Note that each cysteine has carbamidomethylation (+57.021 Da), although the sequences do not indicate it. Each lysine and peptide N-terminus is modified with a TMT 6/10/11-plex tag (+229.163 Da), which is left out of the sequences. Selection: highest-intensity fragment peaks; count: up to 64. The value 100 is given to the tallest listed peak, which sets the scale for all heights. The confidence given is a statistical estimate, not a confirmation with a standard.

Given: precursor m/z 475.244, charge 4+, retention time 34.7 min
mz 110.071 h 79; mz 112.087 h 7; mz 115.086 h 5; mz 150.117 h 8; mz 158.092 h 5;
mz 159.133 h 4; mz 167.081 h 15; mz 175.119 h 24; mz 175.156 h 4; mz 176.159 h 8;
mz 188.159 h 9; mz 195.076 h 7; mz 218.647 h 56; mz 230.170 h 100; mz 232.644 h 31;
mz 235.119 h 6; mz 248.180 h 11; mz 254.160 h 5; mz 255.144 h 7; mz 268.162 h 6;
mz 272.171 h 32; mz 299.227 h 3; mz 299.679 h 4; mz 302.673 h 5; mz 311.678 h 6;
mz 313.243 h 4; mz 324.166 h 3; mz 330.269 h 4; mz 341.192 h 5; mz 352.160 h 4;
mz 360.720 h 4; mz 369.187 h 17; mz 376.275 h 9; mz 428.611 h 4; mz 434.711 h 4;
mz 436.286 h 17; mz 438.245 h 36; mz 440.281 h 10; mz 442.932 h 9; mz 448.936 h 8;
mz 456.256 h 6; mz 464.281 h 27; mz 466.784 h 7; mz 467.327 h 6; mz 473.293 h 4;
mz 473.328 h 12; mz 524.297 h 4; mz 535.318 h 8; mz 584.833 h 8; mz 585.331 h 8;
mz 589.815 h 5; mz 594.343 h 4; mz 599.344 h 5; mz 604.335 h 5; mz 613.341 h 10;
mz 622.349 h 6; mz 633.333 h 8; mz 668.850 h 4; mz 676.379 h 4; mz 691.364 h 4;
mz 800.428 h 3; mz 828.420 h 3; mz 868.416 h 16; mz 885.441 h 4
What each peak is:
y1	175.12
y2	272.17
b2	464.28
b2^2	232.64
b3	535.32
b3^2	268.16
b4	622.35
b4^2	311.68
b6	868.42
b6^2	434.71
b7^2	613.34
y1-17	158.09
y2-18	254.16
y2-17	255.14
y3-98	341.19
y4-98	438.25
y6-98^2	466.78
y7-98^2	524.30
y8-98^2	589.82
y9-98^2	633.33
y10-98^2	668.85
b4-18	604.34
b4-18^2	302.67
a1	299.23
a2	436.29
internal-HP	235.12
internal-DK	473.29
internal-SMDK	691.36
immonium H	110.07
immonium R-17	112.09
intact tag	230.17
Top candidate: PHASMDKHPS(+79.97)PR
Probability correct: 99%
PTMs: phosphorylation on S10; Explained intensity: 64%; Bond coverage: 7 of 11; Protein: Death-associated protein 1 (DAP, P51397); Protein positions: 82-93; Taxon: Homo sapiens

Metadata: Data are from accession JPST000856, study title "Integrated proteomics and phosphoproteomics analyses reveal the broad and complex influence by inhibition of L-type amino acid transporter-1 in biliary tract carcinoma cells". The sample was sourced from Homo sapiens. Proteins were cut into peptides with trypsin. The instrument was Q Exactive.